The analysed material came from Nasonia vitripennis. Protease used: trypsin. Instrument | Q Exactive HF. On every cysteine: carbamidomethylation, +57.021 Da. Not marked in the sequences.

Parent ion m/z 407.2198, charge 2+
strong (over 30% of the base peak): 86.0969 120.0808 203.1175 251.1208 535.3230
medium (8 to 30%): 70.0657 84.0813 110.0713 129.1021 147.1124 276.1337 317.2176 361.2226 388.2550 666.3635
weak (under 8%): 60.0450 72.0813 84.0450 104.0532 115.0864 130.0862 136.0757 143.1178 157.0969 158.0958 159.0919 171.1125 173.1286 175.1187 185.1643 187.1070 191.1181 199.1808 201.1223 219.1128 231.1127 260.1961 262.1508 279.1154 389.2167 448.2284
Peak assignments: y1 at 147.11, y2 at 260.20, y3 at 317.22, y4 at 388.26, y5 at 535.32, y6 at 666.36, b2 at 279.12, y1-H2O at 129.10, y1-NH3 at 130.09, a2 at 251.12, internal-GL-CO at 143.12, internal-GL at 171.11, internal-FA-CO at 191.12, internal-FA at 219.11, internal-FAG at 276.13, internal-FAGL at 389.22, imm(K-NH3) at 84.08, imm(L/I) at 86.10, imm(M) at 104.05, imm(F) at 120.08
Leading candidate: FMFAGLK [99%]
Modified residues: none
Calculated monoisotopic mass: 812.4255 Da
Intensity explained: 72%
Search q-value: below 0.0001
Measured neutral mass: 812.425 Da
Residues the ladder does not order: none